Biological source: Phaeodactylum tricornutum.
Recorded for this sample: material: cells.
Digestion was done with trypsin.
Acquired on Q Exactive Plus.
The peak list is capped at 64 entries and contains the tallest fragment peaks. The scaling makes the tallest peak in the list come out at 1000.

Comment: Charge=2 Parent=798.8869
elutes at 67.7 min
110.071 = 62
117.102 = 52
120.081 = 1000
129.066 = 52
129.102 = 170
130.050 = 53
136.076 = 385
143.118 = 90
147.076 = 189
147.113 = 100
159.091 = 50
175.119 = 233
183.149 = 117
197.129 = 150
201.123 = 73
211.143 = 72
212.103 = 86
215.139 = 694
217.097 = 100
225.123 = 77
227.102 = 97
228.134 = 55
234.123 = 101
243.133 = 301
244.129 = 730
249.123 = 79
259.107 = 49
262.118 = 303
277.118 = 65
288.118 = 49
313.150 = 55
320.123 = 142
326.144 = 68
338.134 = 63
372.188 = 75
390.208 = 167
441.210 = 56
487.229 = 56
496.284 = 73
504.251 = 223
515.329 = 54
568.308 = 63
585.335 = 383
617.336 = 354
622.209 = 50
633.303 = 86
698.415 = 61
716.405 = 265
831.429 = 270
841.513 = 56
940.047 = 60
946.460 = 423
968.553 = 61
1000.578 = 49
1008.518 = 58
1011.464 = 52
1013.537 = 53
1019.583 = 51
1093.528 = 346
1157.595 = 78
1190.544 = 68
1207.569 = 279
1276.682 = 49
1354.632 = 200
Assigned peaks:
120.081,imm F
175.119,y1+
215.139,a2+
225.123,b2-H2O+
228.134,int LN
234.123,int FN-CO
243.133,b2+
262.118,int FN
372.188,b3-H2O+
390.208,b3+
487.229,y4-NH3+
504.251,b4+
617.336,y5+
633.303,b5-H2O+
716.405,y6+
831.429,y7+
946.460,y8+
1093.528,b9+
1190.544,b10-NH3+
1207.569,b10+
1354.632,y11+
Shortlist:
#1 EIFNFDDVLNSQR, near certain
Modified residues: none
Molecular formula: C70H105N19O24
Monoisotopic mass: 1595.7580 Da
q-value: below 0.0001
From protein: Protein translocase subunit SecA (secA, B7FNY2)
Residues: 731-743
Stretches of unproven order: E1-I2, S11-Q12